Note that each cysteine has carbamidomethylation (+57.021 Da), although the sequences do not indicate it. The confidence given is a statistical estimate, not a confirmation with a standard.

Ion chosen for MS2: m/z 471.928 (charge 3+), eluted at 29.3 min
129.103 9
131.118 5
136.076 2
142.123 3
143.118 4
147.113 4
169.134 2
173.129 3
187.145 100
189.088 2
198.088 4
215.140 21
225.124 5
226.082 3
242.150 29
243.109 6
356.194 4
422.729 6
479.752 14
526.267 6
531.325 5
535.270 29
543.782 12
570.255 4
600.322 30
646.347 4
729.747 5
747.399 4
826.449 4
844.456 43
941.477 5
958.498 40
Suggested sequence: TIIQNPTDQQKK
Est. probability: 99%
Formula: C60H104N18O21
Share of listed intensity explained: 89%
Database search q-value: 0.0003
Organism: Mus musculus
Measured neutral mass: 1412.762 Da
Residues whose order the peaks leave open: T1-I2, Q9-K11
Labelled peaks: {"y1": 147.113, "y4": 531.325, "y5": 646.347, "y6": 747.399, "y7": 844.456, "y7^2": 422.729, "y8": 958.498, "y8^2": 479.752, "y9^2": 543.782, "y10^2": 600.322, "b2": 215.140, "y1-H2O": 129.103, "y7-H2O": 826.449, "y8-NH3": 941.477, "y9-NH3^2": 535.270, "a2": 187.145, "internal IQ": 242.150, "internal QN": 243.109, "internal IQN": 356.194, "internal PTDQQ": 570.255}

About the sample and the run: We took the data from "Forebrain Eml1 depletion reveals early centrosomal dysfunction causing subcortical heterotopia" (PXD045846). Sample species: Mus musculus. The study maps the proximity interactome of EML1, a gene linked to subcortical heterotopia, and how it changes with the heterotopia-associated T243A mutation. Neuro2A cells expressing BioID-tagged wild-type EML1 or EML1 T243A, or untransfected control cells, were labelled with biotin, and biotinylated proteins were enriched on streptavidin and identified by LC-MS/MS in three independent sets. Conditions of this sample: strain: Neuro2A; material: cells; genotype: BioID-EML1 T243A mutant; treatment: biotin; dose: 0.05 mM; extract: streptavidin pull-down of biotinylated proteins. Proteins were cut into peptides with trypsin. MS instrument: Q Exactive | fragmentation: HCD.